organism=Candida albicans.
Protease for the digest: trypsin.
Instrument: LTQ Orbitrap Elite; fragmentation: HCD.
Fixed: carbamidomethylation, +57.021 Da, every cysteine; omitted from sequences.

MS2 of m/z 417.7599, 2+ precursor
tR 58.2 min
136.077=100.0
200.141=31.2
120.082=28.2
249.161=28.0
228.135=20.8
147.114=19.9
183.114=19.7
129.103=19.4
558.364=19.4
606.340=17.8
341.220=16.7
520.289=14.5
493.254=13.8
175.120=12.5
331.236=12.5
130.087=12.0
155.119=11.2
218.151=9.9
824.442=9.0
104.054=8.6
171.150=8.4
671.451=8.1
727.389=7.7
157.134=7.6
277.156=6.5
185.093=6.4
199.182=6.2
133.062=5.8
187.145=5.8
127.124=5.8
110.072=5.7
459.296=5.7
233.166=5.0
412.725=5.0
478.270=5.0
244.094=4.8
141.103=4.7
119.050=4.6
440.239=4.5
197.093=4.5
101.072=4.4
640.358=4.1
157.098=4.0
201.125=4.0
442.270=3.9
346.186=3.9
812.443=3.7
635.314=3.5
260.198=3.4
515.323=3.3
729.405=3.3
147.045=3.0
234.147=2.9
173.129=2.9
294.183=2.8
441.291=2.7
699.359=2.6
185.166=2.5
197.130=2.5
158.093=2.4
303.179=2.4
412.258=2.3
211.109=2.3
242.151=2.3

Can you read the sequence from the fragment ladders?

Taking the precursor at m/z 417.7599 with its charge of 2+, we get a neutral mass of 833.505 Da.

y series, read from the C-terminus, beginning at water plus a proton (19.018):
y1 147.114: +128.096 = K
y2 218.151: +71.037 = A
y3 331.236: +113.085 = L/I
y4 459.296: +128.060 = Q
y5 558.364: +99.068 = V
y6 671.451: +113.087 = L/I
Spacing between the final y ion and MH+: 163.06 = Y

matched_peptide = YLVQLAK; calculated_mass = 833.501 Da. The steps do not tell L from I, so the letters chosen there are not shown by the ladders.

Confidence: 99%
Peaks accounted for:
147.114: y1
218.151: y2
331.236: y3
459.296: y4
558.364: y5
671.451: y6
277.156: b2
129.103: y1-H2O
130.087: y1-NH3
200.141: y2-H2O
201.125: y2-NH3
442.270: y4-NH3
249.161: a2
341.220: int(LVQ)
412.258: int(VQLA)
101.072: immonium Q
136.077: immonium Y